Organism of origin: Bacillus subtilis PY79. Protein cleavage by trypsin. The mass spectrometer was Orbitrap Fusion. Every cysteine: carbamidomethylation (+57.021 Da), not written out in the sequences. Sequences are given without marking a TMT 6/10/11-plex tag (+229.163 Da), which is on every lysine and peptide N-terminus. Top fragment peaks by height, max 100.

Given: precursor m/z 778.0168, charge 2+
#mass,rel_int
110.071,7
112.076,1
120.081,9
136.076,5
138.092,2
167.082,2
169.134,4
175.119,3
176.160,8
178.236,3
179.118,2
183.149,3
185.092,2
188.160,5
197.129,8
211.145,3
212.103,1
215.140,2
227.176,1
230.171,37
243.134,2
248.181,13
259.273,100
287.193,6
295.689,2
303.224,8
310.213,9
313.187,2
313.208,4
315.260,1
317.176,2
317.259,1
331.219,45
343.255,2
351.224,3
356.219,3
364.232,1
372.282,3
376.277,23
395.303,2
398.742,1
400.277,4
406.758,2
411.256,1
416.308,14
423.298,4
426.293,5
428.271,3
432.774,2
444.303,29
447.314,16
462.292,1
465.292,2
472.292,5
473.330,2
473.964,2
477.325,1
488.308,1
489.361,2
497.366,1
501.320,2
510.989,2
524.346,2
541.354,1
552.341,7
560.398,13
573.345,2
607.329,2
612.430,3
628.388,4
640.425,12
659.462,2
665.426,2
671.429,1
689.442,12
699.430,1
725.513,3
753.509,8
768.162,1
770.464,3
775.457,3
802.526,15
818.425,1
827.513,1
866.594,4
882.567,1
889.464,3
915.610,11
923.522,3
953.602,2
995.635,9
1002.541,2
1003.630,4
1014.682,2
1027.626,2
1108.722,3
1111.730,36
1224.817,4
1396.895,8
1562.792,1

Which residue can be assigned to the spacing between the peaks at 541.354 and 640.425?
Gap 99.071: valine (V), residue mass 99.068.

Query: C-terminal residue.
The residue is lysine (K).

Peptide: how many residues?
The peptide has 10 residues.

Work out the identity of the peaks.
376.277 -> y1 +K, 447.314 -> y2 +A, 560.398 -> y3 +I, 689.442 -> y4 +E, 802.526 -> y5 +L, 915.610 -> y6 +I, 1014.682 -> y7 +V, 1111.730 -> y8 +P, 1224.817 -> y9 +I, 331.219 -> b1 +T, 444.303 -> b2 +I, 541.354 -> b3 +P, 640.425 -> b4 +V, 753.509 -> b5 +I, 866.594 -> b6 +L, 995.635 -> b7 +E, 1108.722 -> b8 +I, 671.429 -> y4-H2O, 426.293 -> b2-H2O, 303.224 -> a1, 416.308 -> a2, 612.430 -> a4, 725.513 -> a5, 169.134 -> PV-CO internal, 183.149 -> IP-CO internal, 197.129 -> PV internal, 211.145 -> IP internal, 215.140 -> LE-CO internal, 227.176 -> IL internal, 243.134 -> LE internal, 310.213 -> IPV internal, 356.219 -> ILE internal, 423.298 -> IPVI internal, 552.341 -> PVILE internal, 665.426 -> PVILEI internal, 230.171 -> intact tag

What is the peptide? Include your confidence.
TIPVILEIAK, 99%

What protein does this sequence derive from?
Probable 6-phospho-beta-glucosidase (licH, P46320), residues 125 to 134.